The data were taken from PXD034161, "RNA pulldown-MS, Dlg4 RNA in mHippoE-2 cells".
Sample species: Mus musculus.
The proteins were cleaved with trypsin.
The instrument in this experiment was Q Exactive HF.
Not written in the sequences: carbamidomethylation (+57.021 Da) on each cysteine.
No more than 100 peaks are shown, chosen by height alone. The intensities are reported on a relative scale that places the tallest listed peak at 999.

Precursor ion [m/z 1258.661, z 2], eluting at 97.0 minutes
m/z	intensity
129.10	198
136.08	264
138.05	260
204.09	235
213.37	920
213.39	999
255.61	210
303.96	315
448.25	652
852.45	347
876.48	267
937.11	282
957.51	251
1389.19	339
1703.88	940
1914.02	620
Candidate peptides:
  SSVTDLPLPSQSTDVIISDIPFGK: low
Precursor neutral mass: 2515.307 Da
Fragment ions:
129.10 → y1-H2O
448.25 → y4
852.45 → y16++
876.48 → y8
957.51 → y18++
1703.88 → y16
1914.02 → y18